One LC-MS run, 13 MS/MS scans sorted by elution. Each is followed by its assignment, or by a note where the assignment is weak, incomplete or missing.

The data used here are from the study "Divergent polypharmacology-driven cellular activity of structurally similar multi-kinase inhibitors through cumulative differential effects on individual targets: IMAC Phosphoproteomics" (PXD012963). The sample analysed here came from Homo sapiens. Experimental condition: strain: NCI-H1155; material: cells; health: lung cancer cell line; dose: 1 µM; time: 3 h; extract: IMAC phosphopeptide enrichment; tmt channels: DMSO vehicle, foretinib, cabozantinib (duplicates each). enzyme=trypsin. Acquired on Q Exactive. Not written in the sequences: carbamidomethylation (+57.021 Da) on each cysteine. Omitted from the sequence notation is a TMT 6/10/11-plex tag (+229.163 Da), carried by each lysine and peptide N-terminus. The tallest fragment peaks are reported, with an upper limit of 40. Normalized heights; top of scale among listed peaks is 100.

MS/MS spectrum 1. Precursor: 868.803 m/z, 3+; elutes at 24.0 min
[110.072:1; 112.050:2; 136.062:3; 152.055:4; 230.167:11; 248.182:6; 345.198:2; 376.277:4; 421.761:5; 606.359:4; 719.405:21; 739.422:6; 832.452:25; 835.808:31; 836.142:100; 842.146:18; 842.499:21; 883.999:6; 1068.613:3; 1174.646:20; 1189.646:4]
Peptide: DKAS(ph)PEPEKDFSEK at M+1 (confidence 0.90)
Formula: C101[13C]16H188N21[15N]4O38P | Calculated mass: 2602.3703 Da | Bonds covered: 6 of 13 | Order not fixed by the main ion series: K2-S4, P5-E6, P7-E8, K9-D10, F11-E13
Annotated peaks: 836.142 (precursor-98^3+ 13C), 835.808 (precursor-98^3+), 832.452 (y10^2+), 719.405 (y8^2+), 739.422 (y4), 883.999 (b10-98^2+), 421.761 (b4-98^2+), 376.277 (y1), 606.359 (y6^2+), 1068.613 (b6-98), 345.198 (b1)

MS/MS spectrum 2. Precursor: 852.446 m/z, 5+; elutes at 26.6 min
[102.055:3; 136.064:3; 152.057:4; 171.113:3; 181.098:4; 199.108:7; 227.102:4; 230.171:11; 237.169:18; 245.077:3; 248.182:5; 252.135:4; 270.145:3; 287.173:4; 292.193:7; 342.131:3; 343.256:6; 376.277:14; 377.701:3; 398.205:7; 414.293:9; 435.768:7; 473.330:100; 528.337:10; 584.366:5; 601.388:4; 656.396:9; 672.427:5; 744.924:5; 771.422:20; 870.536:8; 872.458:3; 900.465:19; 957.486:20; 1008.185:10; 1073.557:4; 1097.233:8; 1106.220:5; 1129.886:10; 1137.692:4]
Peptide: LANQDEGPEDEEDEVPKKQNS(ph)PVAPTAQPK at M+1 (confidence 0.75); alternatively LANQDEGPEDEEDEVPKKQN(deam)S(ph)PVAPTAQPK (confidence 0.10)
A deamidated peptide is hard to tell from a heavier isotope of the unmodified one.
Annotated peaks (best match): 473.330 (y2), 957.486 (b7), 771.422 (b5), 900.465 (b6), 237.169 (y2^2+), 376.277 (y1), 230.171 (cleaved tag), 1129.886 (b24^3+), 528.337 (b3), 414.293 (b2), 656.396 (b4), 870.536 (y6), 398.205 (int PTAQ), 435.768 (y6^2+), 199.108 (int PT), 343.256 (b1), 1106.220 (b23^3+), 672.427 (y4), 584.366 (y3-17), 181.098 (int PT-18), 601.388 (y3), 252.135 (int APT-18), 227.102 (int PE), 1137.692 (y9), 245.077 (int DE), 342.131 (int PED), 270.145 (int APT), 102.055 (imm(E)), 171.113 (int VA)

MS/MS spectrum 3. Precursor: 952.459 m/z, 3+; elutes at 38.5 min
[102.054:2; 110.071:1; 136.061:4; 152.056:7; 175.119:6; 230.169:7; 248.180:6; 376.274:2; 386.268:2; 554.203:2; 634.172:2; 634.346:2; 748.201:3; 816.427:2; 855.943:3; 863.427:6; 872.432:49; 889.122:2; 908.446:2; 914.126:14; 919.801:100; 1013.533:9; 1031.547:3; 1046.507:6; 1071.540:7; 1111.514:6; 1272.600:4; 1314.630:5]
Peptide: RCS(ph)GLLDAPRFPEGPEEASSTLR at M+1 (confidence 0.90)
Formula: C115[13C]4H194N34[15N]O42PS | Calculated mass: 2853.3683 Da | Bonds covered: 7 of 22 | Order not fixed by the main ion series: C2-S3, G4-D7, A8-F11, P12-E13, G14-E17, A18-L22
Annotated peaks: 872.432 (y16^2+), 1013.533 (b7-98), 230.169 (cleaved tag), 1071.540 (y20^2+), 863.427 (y16-18^2+), 1046.507 (y10), 1111.514 (b7), 175.119 (y1), 1272.600 (y12), 855.943 (b13-98^2+), 386.268 (b1), 634.346 (y6), 102.054 (imm(E))

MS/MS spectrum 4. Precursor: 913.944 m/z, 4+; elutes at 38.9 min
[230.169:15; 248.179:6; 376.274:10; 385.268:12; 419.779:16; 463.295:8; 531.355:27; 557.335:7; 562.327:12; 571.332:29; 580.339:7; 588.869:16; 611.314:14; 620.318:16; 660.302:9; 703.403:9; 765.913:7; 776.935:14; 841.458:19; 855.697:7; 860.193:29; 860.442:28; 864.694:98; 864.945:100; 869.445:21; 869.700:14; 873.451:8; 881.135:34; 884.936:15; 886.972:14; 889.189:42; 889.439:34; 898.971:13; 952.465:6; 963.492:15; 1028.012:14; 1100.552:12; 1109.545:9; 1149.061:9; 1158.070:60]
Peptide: KLS(ph)SSS(ph)EPYEEDEFNDDQSIKK at M+1 (confidence 0.30); alternatively KLS(ph)SS(ph)SEPYEEDEFNDDQSIKK at M+1 (confidence 0.30); alternatively KLS(ph)S(ph)SSEPYEEDEFNDDQSIKK at M+1 (confidence 0.25)
The site of the modification is ambiguous.
Annotated peaks (best match): 1158.070 (y15^2+), 889.189 (precursor-98^4+), 889.439 (precursor-98^4+ 13C), 531.355 (y5^2+), 841.458 (y10^2+), 588.869 (y6^2+), 620.318 (b7-98^2+), 963.492 (y12^2+), 230.169 (cleaved tag), 776.935 (y9^2+), 1028.012 (y13^2+), 898.971 (y11^2+), 385.268 (b3-98^2+), 376.274 (y1), 660.302 (b7-18^2+), 1109.545 (y14^2+), 703.403 (y8^2+), 1149.061 (y15-18^2+)

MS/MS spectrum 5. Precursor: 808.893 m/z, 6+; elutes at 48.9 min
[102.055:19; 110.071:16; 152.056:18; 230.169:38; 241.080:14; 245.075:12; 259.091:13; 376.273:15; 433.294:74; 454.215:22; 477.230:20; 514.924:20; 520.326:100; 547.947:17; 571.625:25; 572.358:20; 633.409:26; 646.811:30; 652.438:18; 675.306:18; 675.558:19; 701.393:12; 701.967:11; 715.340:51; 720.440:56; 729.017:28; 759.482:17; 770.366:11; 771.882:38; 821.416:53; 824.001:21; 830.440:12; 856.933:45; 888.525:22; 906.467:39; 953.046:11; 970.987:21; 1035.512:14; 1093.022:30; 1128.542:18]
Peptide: CGSGPVHISGQHLVAVEEDAES(ph)EDEEEEDVKLLSISGK at M+2 (confidence 0.40); alternatively CGSGPVHIS(ph)GQHLVAVEEDAESEDEEEEDVKLLSISGK at M+2 (confidence 0.30); alternatively CGSGPVHISGQ(deam)HLVAVEEDAES(ph)EDEEEEDVKLLSISGK at M+1 (confidence 0.10); alternatively CGS(ph)GPVHISGQHLVAVEEDAESEDEEEEDVKLLSISGK at M+2 (confidence 0.10)
Annotated peaks (best match): 520.326 (y3), 433.294 (y2), 720.440 (y5), 821.416 (b14-17^2+), 715.340 (b12-17^2+), 856.933 (b15-17^2+), 906.467 (b16-17^2+), 771.882 (b13-17^2+), 230.169 (cleaved tag), 1093.022 (b19-17^2+), 646.811 (b11-17^2+), 633.409 (y4), 888.525 (y12^2+), 970.987 (b17-17^2+), 824.001 (y11^2+), 572.358 (int DVK), 102.055 (imm(E)), 652.438 (y8^2+), 1128.542 (b20-17^2+), 759.482 (y10^2+), 110.071 (imm(H)), 376.273 (y1), 1035.512 (b18-17^2+), 241.080 (int EE-18), 259.091 (int EE), 245.075 (int ED), 701.967 (y9^2+), 953.046 (y13^2+)

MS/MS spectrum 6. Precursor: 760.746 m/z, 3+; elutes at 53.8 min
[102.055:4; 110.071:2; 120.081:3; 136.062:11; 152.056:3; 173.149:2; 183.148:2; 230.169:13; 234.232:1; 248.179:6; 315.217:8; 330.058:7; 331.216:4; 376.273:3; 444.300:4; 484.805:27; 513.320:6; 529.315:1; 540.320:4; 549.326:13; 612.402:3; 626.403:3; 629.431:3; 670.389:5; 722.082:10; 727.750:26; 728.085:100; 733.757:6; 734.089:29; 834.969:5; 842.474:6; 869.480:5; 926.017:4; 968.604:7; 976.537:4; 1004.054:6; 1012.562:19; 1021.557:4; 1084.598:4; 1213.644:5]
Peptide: TLS(ph)ISELEEPLEPKR at M+1 (confidence 0.98)
Formula: C92[13C]8H170N21[15N]2O34P | Calculated mass: 2278.2227 Da | Bonds covered: 7 of 14 | Order not fixed by the main ion series: I4-E6, L7-E8, P10-E12, P13-R15
Annotated peaks: 728.085 (precursor-98^3+ 13C), 484.805 (y6^2+), 727.750 (precursor-98^3+), 230.169 (cleaved tag), 549.326 (y7^2+), 315.217 (y3^2+), 968.604 (y6), 842.474 (b6-98), 513.320 (b3-98), 834.969 (y12^2+), 869.480 (y13-98^2+), 670.389 (y9^2+), 1213.644 (b9-98), 1084.598 (b8-98), 331.216 (b1), 926.017 (y14-98^2+), 444.300 (b2), 540.320 (y7-18^2+), 102.055 (imm(E)), 629.431 (y3), 612.402 (y3-17), 626.403 (b4-98)

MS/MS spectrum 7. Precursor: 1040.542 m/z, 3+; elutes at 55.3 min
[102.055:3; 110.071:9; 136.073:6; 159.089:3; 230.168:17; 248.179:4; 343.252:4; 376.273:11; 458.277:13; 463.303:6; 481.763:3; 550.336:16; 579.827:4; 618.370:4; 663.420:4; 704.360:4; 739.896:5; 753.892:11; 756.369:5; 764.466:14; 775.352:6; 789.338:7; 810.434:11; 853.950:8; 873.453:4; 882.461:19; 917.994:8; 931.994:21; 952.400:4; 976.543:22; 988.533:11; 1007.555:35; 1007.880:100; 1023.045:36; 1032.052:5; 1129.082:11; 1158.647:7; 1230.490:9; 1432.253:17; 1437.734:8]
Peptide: IDYQGRPSGGFVISGVLS(ph)PDTISSK at M+1 (confidence 0.99)
Formula: C130[13C]8H223N32[15N]2O45P | Calculated mass: 3117.6153 Da | Bonds covered: 16 of 24 | Order not fixed by the main ion series: Y3-R6, P7-F11, P19-D20
Annotated peaks: 1007.880 (precursor-98^3+ 13C), 1023.045 (b18-98^2+), 1007.555 (precursor-98^3+), 976.543 (y7), 931.994 (b16^2+), 882.461 (b15^2+), 230.168 (cleaved tag), 550.336 (y3), 764.466 (y5), 458.277 (b2), 753.892 (b12^2+), 988.533 (b17^2+), 1129.082 (b20-98^2+), 376.273 (y1), 810.434 (b13^2+), 853.950 (b14^2+), 1158.647 (y9-98), 136.073 (imm(Y)), 463.303 (y2), 873.453 (b15-18^2+), 704.360 (b11^2+), 343.252 (b1), 663.420 (y4), 579.827 (y9-98^2+), 481.763 (b6^2+)

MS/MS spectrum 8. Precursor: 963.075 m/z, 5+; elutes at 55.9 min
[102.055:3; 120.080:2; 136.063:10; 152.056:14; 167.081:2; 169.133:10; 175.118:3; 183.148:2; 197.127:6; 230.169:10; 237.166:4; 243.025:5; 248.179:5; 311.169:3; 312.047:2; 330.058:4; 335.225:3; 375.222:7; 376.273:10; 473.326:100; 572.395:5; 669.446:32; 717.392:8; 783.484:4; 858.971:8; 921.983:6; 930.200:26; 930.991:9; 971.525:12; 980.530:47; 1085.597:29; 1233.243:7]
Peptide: SVVSDLEADDVKGSVPLSS(ph)S(ph)PPATHFPDETEITNPVPK at M+2 (confidence 0.15); alternatively SVVSDLEADDVKGSVPLS(ph)SS(ph)PPATHFPDETEITNPVPK at M+2 (confidence 0.15); alternatively SVVSDLEADDVKGSVPLSSS(ph)PPATHFPDET(ph)EITNPVPK at M+2 (confidence 0.10); alternatively SVVSDLEADDVKGSVPLSSS(ph)PPATHFPDETEIT(ph)NPVPK at M+2 (confidence 0.10)
The site of the modification is ambiguous.
Annotated peaks (best match): 473.326 (y2), 980.530 (b15^2+), 669.446 (y4), 1085.597 (b17^2+), 971.525 (b15-18^2+), 230.169 (cleaved tag), 169.133 (int VP-28), 376.273 (y1), 930.991 (b14^2+), 858.971 (b12^2+), 717.392 (b5), 197.127 (int VP), 921.983 (b14-18^2+), 572.395 (y3), 237.166 (y2^2+), 783.484 (y5), 102.055 (imm(E)), 335.225 (y4^2+), 311.169 (int NPV), 120.080 (imm(F))

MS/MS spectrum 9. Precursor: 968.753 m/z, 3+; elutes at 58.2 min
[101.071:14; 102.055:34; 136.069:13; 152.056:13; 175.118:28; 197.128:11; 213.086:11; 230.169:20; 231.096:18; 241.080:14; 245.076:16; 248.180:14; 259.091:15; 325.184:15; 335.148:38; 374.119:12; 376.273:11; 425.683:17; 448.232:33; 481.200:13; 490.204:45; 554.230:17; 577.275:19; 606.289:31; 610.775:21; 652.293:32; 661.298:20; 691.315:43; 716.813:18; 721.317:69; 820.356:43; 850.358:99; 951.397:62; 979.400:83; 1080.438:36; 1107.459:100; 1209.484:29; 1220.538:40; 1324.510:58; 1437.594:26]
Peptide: SSSDDEEQLTELDEEM(ox)ENEICR at M+1 (confidence 0.99)
Formula: C111[13C]4H184N29[15N]O53S2 | Calculated mass: 2902.2171 Da | Bonds covered: 12 of 21 | Order not fixed by the main ion series: S1-D4, T10-M16
Annotated peaks: 1107.459 (b8), 850.358 (b6), 979.400 (b7), 721.317 (b5), 691.315 (y5), 820.356 (y6), 1220.538 (b9), 335.148 (y2), 102.055 (imm(E)), 448.232 (y3), 606.289 (b4), 175.118 (y1), 230.169 (cleaved tag), 577.275 (y4), 231.096 (int TE), 245.076 (int DE), 259.091 (int EE), 101.071 (imm(Q)), 241.080 (int EE-18), 374.119 (int DEE), 213.086 (int TE-18)

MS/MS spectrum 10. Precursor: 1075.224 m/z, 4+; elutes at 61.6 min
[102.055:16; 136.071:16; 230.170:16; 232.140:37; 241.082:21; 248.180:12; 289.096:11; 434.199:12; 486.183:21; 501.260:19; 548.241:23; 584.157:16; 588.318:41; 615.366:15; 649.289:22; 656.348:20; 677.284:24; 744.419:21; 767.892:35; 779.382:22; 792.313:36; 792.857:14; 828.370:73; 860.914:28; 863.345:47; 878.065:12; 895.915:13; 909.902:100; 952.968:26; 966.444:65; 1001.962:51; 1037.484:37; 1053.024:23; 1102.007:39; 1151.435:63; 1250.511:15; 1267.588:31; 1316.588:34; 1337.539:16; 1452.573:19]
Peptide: RNTRDET(ph)DTWAYIAAEGDQEVLDSVCQADENSDGR at M+2 (confidence 0.65); alternatively RNT(ph)RDETDTWAYIAAEGDQEVLDSVCQADENSDGR at M+2 (confidence 0.20); alternatively RNTRDETDT(ph)WAYIAAEGDQEVLDSVCQADENSDGR at M+2 (confidence 0.10)
The site of the modification is ambiguous.
Annotated peaks (best match): 909.902 (b12^2+), 828.370 (b11^2+), 966.444 (b13^2+), 1151.435 (y10), 1001.962 (b14^2+), 863.345 (y8), 1102.007 (b16^2+), 232.140 (y2), 1037.484 (b15^2+), 792.313 (y7), 1316.588 (b20^2+), 1267.588 (b20-98^2+), 860.914 (b12-98^2+), 952.968 (b14-98^2+), 677.284 (y6), 548.241 (y5), 1053.024 (b16-98^2+), 779.382 (b11-98^2+), 649.289 (b8^2+), 1452.573 (y13), 230.170 (cleaved tag), 102.055 (imm(E)), 1337.539 (y12), 1250.511 (y11), 792.857 (b10^2+), 878.065 (b20^3+), 434.199 (y4), 289.096 (int CQ)

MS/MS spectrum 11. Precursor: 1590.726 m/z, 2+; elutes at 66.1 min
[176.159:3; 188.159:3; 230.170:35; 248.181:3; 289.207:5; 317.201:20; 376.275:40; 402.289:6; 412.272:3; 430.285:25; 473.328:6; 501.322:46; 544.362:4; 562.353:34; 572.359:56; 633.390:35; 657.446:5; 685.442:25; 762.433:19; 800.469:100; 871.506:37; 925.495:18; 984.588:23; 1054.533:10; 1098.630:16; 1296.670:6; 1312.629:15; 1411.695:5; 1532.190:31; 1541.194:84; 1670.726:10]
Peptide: SLAALDALNT(ph)DDENDEEEYEAWK at M+1 (confidence 0.95)
Formula: C128[13C]8H206N29[15N]2O54P | Calculated mass: 3178.4273 Da | Bonds covered: 17 of 22 | Order not fixed by the main ion series: T10-D12, E13-D15
Annotated peaks: 800.469 (b6), 572.359 (b4), 501.322 (b3), 376.275 (y1), 871.506 (b7), 230.170 (cleaved tag), 633.390 (y3), 562.353 (y2), 685.442 (b5), 430.285 (b2), 984.588 (b8), 317.201 (b1), 762.433 (y4), 925.495 (y5), 1098.630 (b9), 1312.629 (y8), 1054.533 (y6), 1670.726 (y11), 473.328 (a3), 402.289 (a2), 657.446 (a5), 289.207 (a1), 544.362 (a4), 412.272 (b2-18)

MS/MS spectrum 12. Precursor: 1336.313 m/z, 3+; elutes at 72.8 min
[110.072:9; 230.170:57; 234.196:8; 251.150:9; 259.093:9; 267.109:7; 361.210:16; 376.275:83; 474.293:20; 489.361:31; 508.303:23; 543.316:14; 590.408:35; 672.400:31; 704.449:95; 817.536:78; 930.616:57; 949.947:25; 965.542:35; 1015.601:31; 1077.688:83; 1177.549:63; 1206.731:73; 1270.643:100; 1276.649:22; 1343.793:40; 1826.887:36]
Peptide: MLS(ph)KDCS(ph)QEYTDSTGIDLHEFLINTLK at M+1 (confidence 0.45); alternatively MLS(ph)KDCSQEY(ph)TDSTGIDLHEFLINTLK at M+1 (confidence 0.15); alternatively MLS(ph)KDCSQEYTDS(ph)TGIDLHEFLINTLK at M+1 (confidence 0.15); alternatively MLS(ph)KDCSQEYT(ph)DSTGIDLHEFLINTLK at M+1 (confidence 0.15)
The site of the modification is ambiguous.
Annotated peaks (best match): 704.449 (y4), 376.275 (y1), 1077.688 (y7), 817.536 (y5), 1206.731 (y8), 230.170 (cleaved tag), 930.616 (y6), 1343.793 (y9), 590.408 (y3), 965.542 (y15^2+), 672.400 (y9^2+), 489.361 (y2), 1015.601 (b5-98), 508.303 (b5-98^2+), 474.293 (b2), 361.210 (b1), 543.316 (b3-98), 110.072 (imm(H)), 251.150 (int LH), 267.109 (int HE)

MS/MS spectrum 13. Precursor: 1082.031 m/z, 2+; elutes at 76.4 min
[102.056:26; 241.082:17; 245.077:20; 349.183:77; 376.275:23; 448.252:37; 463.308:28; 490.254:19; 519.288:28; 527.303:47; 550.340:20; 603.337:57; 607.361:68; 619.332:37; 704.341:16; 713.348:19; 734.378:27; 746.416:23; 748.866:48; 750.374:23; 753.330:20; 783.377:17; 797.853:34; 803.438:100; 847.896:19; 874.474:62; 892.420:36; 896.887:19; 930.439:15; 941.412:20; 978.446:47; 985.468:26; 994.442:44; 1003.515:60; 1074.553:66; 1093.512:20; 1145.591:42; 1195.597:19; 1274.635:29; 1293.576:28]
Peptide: TEASEAAEAAEAGNLAVSSR (confidence 0.99)
Formula: C85[13C]4H148N25[15N]O36 | Calculated mass: 2162.0654 Da | Bonds covered: 10 of 19 | Order not fixed by the main ion series: T1-A7, N14-L15, S18-R20
Annotated peaks: 803.438 (y8), 349.183 (y3), 1074.553 (y11), 874.474 (y9), 1003.515 (y10), 1145.591 (y12), 448.252 (y4), 1274.635 (y13), 519.288 (y5), 102.056 (imm(E)), 746.416 (y7)